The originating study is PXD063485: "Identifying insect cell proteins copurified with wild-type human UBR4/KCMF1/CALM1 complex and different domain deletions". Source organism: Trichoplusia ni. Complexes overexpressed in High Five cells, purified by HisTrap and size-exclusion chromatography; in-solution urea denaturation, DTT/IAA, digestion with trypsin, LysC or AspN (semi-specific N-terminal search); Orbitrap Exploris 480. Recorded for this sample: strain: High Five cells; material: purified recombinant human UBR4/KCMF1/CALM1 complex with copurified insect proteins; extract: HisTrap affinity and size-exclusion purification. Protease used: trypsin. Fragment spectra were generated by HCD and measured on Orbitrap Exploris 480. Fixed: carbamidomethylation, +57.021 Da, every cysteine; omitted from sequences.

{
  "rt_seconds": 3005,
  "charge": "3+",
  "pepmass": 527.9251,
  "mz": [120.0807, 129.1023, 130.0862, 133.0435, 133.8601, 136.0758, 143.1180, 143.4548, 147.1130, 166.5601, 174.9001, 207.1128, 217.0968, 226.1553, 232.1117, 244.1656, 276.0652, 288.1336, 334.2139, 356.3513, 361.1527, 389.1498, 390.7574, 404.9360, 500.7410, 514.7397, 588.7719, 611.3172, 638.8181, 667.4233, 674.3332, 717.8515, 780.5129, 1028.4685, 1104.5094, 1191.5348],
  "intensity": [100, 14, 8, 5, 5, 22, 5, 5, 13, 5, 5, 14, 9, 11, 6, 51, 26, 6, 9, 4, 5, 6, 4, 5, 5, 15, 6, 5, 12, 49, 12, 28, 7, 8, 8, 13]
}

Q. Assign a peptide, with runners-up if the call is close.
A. FSAPRHGSMGFYPK
Conf.: 99%
Not ruled out: none found

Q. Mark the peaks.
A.
120.0807 → imm. F
129.1023 → y1-H2O
130.0862 → y1-NH3
136.0758 → imm. Y
147.1130 → y1
207.1128 → a2
217.0968 → b2-H2O
226.1553 → y2-H2O
244.1656 → y2
288.1336 → b3-H2O
514.7397 → b10^2+
611.3172 → y5
638.8181 → y11^2+
674.3332 → y12^2+
717.8515 → y13^2+
1028.4685 → b10

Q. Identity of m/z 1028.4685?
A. The peak at m/z 1028.4685 is assigned to b10, which represents the first 10 residues (FSAPRHGSMG), charge 1+.

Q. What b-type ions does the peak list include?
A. b10.